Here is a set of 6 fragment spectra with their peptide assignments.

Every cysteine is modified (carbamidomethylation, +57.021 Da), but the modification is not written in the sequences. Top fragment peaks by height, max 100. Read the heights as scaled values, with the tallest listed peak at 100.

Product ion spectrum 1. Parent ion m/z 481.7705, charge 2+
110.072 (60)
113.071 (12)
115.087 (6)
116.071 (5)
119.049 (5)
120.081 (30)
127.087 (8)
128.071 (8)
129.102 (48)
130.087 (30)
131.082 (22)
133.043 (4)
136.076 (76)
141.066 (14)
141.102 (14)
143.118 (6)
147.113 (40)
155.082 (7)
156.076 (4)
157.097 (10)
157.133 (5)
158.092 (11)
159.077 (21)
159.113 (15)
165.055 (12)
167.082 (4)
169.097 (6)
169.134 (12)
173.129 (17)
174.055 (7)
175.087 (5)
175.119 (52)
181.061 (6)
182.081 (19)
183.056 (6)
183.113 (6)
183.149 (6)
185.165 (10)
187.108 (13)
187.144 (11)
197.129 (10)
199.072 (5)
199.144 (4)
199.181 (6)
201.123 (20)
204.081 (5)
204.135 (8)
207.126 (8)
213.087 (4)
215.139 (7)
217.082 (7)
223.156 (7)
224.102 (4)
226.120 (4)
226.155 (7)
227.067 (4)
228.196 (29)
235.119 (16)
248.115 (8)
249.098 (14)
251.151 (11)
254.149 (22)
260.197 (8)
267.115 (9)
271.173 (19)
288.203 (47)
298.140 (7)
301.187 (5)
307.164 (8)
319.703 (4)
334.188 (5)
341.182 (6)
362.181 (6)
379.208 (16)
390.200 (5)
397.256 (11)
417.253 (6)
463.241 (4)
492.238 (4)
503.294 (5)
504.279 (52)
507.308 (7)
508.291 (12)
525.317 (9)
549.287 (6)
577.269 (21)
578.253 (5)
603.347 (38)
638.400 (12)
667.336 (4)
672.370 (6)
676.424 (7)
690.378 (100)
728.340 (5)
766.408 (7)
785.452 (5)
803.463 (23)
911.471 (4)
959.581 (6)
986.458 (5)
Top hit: GTLSVSEIR at M+1
Conf.: 0.99
Intensity explained: 30%; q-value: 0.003; Precursor neutral mass: 961.526 Da (M+1 peak)
Interpreted peaks:
131.082  a2
141.066  b2-H2O
158.092  y1-NH3
159.077  b2
175.119  y1
254.149  b3-H2O
288.203  y2
341.182  b4-H2O
504.279  y4
603.347  y5
672.370  y6-H2O
690.378  y6
785.452  y7-H2O
803.463  y7

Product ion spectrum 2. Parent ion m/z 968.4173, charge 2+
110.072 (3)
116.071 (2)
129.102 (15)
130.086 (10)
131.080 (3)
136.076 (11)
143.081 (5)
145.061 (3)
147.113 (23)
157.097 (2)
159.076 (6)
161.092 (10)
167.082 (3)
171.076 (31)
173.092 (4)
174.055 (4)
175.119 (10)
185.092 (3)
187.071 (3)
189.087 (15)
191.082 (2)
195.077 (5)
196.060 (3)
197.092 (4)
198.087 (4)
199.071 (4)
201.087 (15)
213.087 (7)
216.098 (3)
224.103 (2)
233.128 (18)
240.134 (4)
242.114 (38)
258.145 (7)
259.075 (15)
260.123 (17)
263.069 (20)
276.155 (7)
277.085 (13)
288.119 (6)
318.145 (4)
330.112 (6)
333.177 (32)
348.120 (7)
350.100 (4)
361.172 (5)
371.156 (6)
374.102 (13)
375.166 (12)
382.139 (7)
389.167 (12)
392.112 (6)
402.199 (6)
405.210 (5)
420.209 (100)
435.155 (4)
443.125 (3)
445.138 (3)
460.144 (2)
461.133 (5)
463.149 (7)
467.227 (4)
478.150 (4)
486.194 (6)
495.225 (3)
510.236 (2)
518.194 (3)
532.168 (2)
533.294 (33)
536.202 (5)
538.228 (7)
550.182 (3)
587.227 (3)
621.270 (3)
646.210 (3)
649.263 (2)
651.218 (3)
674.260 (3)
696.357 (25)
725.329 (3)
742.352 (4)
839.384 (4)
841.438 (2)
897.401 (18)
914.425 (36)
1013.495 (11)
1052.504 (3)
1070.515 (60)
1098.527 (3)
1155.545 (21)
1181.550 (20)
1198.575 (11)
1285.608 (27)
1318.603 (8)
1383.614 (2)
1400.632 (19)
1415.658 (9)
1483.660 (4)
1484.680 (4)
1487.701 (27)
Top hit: TSAEM[+15.9949]DSQGVW[+31.9898]YISGEK
Conf.: 0.90
Precursor mass error: -0.2 ppm; Intensity explained: 79%; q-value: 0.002; Precursor neutral mass: 1934.820 Da
Interpreted peaks:
129.102  y1-H2O
130.086  y1-NH3
131.080  int. SA-CO
136.076  immonium Y
145.061  int. SG
147.113  y1
157.097  int. GV
159.076  int. SA
161.092  a2
171.076  b2-H2O
173.092  int. AE-CO
187.071  int. GE
189.087  b2
198.087  int. SQ-H2O
201.087  int. AE
216.098  int. SQ
242.114  b3-H2O
258.145  y2-H2O
259.075  int. EM[+15.9949]-H2O
260.123  b3
263.069  int. M[+15.9949]D
276.155  y2
277.085  int. EM[+15.9949]
288.119  int. SAE
318.145  int. VW[+31.9898]
330.112  int. AEM[+15.9949]-H2O
333.177  y3
348.120  int. AEM[+15.9949]
350.100  int. M[+15.9949]DS
361.172  a4
371.156  b4-H2O
374.102  int. EM[+15.9949]D-H2O
375.166  int. GVW[+31.9898]
382.139  int. W[+31.9898]Y
389.167  b4
392.112  int. EM[+15.9949]D
402.199  y4-H2O
420.209  y4
435.155  int. SAEM[+15.9949]
463.149  int. AEM[+15.9949]D
495.225  int. W[+31.9898]YI
518.194  b5-H2O
533.294  y5
536.202  b5
538.228  int. GVW[+31.9898]Y
587.227  b6-CH4SO
674.260  b7-CH4SO
696.357  y6
897.401  y7-NH3
914.425  y7
1013.495  y8
1052.504  y9-H2O
1070.515  y9
1181.550  y10-NH3
1198.575  y10
1285.608  y11
1383.614  y12-NH3
1400.632  y12

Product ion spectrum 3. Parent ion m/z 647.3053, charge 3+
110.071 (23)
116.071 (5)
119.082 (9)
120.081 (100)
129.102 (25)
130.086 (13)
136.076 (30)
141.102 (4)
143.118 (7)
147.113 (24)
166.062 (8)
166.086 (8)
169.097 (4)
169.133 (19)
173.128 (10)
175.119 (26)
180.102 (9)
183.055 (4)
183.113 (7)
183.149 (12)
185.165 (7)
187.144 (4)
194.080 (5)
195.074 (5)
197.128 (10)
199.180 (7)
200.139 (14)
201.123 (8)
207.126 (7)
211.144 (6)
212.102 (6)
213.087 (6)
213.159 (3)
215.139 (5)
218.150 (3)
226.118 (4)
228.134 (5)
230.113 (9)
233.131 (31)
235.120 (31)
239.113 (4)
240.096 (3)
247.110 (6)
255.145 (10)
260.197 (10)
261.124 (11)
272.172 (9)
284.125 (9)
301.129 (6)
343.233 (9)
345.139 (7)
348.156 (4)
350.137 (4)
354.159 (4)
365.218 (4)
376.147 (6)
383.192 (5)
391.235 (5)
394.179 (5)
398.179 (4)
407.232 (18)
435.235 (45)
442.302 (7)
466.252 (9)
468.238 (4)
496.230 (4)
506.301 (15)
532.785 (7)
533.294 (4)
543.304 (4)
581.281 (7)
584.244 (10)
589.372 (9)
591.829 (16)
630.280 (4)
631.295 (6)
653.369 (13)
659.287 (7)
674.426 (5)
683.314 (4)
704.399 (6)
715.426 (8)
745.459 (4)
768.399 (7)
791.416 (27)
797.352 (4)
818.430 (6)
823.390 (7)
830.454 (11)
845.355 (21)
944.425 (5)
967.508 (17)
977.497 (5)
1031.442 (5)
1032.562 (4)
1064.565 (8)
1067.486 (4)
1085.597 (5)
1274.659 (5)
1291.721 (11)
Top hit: GGFPHYGEVNNDFVM[+15.9949]IK
Conf.: 0.99
Precursor mass error: +0.3 ppm; Intensity explained: 37%; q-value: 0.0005; Protein's organism: Spodoptera frugiperda; Precursor neutral mass: 1938.894 Da
Interpreted peaks:
110.071  immonium H
120.081  immonium F
129.102  y1-H2O
130.086  y1-NH3
136.076  immonium Y
147.113  y1
260.197  y2
343.233  y3-CH4SO
394.179  int. FVM[+15.9949]
398.179  int. PHY
407.232  y3
442.302  y4-CH4SO
468.238  a5
496.230  b5
506.301  y4
584.244  int. PHYGE
589.372  y5-CH4SO
631.295  a6
653.369  y5
659.287  b6
683.314  int. PHYGEV
704.399  y6-CH4SO
768.399  y6
845.355  b8
944.425  b9

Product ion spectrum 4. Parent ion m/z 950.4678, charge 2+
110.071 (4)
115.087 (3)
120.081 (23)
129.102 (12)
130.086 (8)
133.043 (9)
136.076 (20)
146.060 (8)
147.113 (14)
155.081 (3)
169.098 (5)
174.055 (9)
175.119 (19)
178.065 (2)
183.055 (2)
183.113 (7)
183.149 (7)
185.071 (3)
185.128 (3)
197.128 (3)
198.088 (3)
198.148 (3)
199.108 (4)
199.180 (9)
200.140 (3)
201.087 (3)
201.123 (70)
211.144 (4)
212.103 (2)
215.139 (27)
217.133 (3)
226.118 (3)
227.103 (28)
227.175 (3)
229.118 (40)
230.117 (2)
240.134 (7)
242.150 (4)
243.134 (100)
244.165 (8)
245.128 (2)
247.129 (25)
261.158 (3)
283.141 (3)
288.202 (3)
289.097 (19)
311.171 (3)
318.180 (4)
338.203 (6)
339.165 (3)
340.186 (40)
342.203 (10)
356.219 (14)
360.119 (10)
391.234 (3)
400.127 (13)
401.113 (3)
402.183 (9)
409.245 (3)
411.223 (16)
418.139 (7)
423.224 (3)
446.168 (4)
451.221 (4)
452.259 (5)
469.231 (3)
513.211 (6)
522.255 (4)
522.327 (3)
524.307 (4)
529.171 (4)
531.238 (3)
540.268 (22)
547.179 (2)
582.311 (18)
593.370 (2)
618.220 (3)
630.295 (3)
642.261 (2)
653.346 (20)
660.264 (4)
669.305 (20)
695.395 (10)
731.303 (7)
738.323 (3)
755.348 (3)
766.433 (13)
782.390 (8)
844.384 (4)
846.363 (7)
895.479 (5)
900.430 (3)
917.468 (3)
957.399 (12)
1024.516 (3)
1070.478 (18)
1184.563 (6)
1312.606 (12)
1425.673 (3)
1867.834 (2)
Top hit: IEIPELAEECQLIDLD
Conf.: 0.99
Precursor mass error: +1.4 ppm; Intensity explained: 45%; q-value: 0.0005; Precursor neutral mass: 1898.921 Da
Interpreted peaks:
133.043  immonium C(cam)
215.139  a2
229.118  y2-H2O
243.134  b2
247.129  y2
338.203  b3-H2O
340.186  int. EIP
342.203  int. LID
356.219  b3
400.127  int. ECQ-H2O
402.183  int. CQL
411.223  int. PELA
418.139  int. ECQ
469.231  int. EIPE
540.268  int. PELAE
547.179  int. EECQ
582.311  b5
669.305  int. PELAEE
695.395  b6
766.433  b7
895.479  b8
1024.516  b9
1312.606  b11

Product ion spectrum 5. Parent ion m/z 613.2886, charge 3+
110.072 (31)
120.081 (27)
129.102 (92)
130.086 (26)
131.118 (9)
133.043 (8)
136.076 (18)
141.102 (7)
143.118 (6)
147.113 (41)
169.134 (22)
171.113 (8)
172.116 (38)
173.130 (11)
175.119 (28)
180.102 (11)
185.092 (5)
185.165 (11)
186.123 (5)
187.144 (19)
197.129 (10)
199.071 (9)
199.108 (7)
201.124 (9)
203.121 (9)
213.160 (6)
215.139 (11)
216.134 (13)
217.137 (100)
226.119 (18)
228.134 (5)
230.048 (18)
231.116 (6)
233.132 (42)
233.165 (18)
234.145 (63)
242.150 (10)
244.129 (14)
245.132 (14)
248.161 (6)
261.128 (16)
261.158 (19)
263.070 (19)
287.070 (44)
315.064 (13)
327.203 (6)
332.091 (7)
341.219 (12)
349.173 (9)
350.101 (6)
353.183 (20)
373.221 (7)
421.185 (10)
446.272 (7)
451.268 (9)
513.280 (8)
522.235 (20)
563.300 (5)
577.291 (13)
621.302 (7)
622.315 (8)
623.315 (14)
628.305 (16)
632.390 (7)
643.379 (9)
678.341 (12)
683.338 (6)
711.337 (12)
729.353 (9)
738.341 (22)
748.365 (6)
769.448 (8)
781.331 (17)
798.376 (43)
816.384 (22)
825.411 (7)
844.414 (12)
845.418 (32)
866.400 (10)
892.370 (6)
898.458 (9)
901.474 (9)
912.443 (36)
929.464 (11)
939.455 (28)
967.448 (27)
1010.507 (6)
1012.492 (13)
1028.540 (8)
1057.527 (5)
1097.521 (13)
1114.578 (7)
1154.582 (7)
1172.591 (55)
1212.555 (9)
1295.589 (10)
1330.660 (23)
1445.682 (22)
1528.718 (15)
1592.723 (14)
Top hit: RQIDDTSLQCVTCNK
Conf.: 0.99
Precursor mass error: -1.0 ppm; Intensity explained: 26%; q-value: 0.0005; Protein's organism: Spodoptera frugiperda; Precursor neutral mass: 1836.844 Da
Interpreted peaks:
129.102  y1-H2O
130.086  y1-NH3
133.043  immonium C(cam)
147.113  y1
244.129  y2-NH3
261.158  y2
421.185  y3
513.280  b4
522.235  y4
621.302  y5
628.305  b5
711.337  b6-H2O
729.353  b6
781.331  y6
798.376  b7-H2O
816.384  b7
892.370  y7-NH3
901.474  a8
912.443  b8-NH3
929.464  b8
1057.527  b9

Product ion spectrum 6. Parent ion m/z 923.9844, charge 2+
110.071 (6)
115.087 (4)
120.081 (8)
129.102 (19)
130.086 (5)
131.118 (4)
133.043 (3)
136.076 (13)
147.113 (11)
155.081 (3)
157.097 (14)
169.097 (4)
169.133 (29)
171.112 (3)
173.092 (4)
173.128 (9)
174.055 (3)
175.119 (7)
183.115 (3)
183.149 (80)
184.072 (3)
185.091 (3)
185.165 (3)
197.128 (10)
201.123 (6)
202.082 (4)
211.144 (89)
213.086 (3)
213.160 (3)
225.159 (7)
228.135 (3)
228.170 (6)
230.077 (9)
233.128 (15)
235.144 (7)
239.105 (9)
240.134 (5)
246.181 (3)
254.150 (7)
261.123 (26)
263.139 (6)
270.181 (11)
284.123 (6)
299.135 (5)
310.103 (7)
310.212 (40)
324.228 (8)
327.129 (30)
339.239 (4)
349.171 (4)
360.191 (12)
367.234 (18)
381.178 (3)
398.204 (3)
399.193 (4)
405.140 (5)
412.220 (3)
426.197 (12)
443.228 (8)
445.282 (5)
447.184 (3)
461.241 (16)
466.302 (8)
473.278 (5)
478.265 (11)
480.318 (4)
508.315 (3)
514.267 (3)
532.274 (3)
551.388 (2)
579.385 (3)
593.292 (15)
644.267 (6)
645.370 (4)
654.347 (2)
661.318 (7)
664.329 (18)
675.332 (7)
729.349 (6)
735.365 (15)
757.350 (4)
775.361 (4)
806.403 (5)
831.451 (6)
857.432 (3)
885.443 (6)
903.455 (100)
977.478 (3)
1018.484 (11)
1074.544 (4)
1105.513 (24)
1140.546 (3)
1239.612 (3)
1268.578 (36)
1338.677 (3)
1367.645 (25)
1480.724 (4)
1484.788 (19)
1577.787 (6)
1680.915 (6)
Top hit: GVLPIVYSDPAAADW[+31.9898]LK
Conf.: 0.90
Precursor mass error: +1.6 ppm; Intensity explained: 47%; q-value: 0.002; Protein's organism: Spodoptera frugiperda; Precursor neutral mass: 1845.954 Da
Interpreted peaks:
129.102  a2
130.086  y1-NH3
136.076  immonium Y
147.113  y1
157.097  b2
240.134  int. PAA
270.181  b3
284.123  int. DPA
310.212  int. VLP
324.228  int. LPI
339.239  a4
367.234  b4
405.140  int. ADW[+31.9898]
426.197  int. PAAAD
443.228  y8-H2O++
447.184  int. DW[+31.9898]L
461.241  y3-NH3
473.278  int. PIVY
478.265  y3
480.318  b5
551.388  a6
579.385  b6
593.292  y4
644.267  int. PAAADW[+31.9898]
664.329  y5
675.332  int. PIVYSD
735.365  y6
806.403  y7
885.443  y8-H2O
903.455  y8
1018.484  y9
1105.513  y10
1268.578  y11
1367.645  y12
1480.724  y13
1577.787  y14

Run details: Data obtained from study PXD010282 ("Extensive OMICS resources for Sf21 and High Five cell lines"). Species in the dataset: Spodoptera frugiperda and Trichoplusia ni. The enzyme used for digestion was trypsin. The software merged each recognised isotope cluster into one peak at charge 1.